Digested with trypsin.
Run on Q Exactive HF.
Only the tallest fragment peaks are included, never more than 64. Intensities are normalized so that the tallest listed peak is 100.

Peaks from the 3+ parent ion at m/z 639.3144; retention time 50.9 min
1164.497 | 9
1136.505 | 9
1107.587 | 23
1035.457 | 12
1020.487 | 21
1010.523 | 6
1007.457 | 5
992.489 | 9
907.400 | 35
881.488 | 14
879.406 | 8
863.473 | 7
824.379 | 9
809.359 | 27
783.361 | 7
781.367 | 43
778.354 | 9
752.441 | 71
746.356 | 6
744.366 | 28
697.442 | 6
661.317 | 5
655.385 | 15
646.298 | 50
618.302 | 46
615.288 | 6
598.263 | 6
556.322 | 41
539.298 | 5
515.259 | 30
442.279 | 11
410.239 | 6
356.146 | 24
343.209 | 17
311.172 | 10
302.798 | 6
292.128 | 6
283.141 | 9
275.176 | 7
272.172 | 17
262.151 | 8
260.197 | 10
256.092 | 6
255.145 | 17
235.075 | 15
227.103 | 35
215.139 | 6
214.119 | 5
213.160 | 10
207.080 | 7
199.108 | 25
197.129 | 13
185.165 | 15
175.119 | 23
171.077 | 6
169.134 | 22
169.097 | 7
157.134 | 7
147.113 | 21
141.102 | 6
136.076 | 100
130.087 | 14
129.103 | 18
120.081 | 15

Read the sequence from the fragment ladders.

The precursor, m/z 639.3144 with charge state 3+, has neutral mass 1914.921 Da.

y ladder (C-terminus first), start = water + proton (19.018):
y1 175.119: +156.101 = R
y2 272.172: +97.053 = P
y3 343.209: +71.037 = A
y4 442.279: +99.070 = V
y5 556.322: +114.043 = N
y6 655.385: +99.063 = V
y7 752.441: +97.056 = P
y8 881.488: +129.047 = E
y9 1010.523: +129.035 = E
y10 1107.587: +97.064 = P
Last y ion to whole peptide (MH+): 808.34 = an open gap

From the N-terminus, the b series, with one proton (1.007) as its origin:
b? 515.259: +514.252 = an open gap
b? 646.298: +131.039 = M
b? 809.359: +163.061 = Y
b? 1035.457: +226.098 = possibly E + P (order not shown)
b? 1164.497: +129.040 = E

Partial sequence: {514.252}MYPEEPVNVAPR.

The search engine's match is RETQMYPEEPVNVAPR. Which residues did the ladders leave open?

514.252 = RETQ (calculated 514.250)
Its calculated mass is 1914.926 Da, and the precursor gives 1914.921.

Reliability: 99%
Fragment matches:
175.119	y1 +R
272.172	y2 +P
343.209	y3 +A
442.279	y4 +V
556.322	y5 +N
655.385	y6 +V
752.441	y7 +P
881.488	y8 +E
1010.523	y9 +E
1107.587	y10 +P
515.259	b4
646.298	b5 +M
809.359	b6 +Y
1035.457	b8 +PE
1164.497	b9 +E
255.145	y2-NH3
539.298	y5-NH3
863.473	y8-H2O
778.354	b13-H2O 2+
618.302	a5
781.367	a6
1007.457	a8
1136.505	a9
141.102	int. AP-CO
169.097	int. AP
169.134	int. PV-CO
197.129	int. PV
199.108	int. PE-CO
214.119	int. VN
227.103	int. PE
311.172	int. PVN
356.146	int. PEE
410.239	int. PVNV
136.076	immonium Y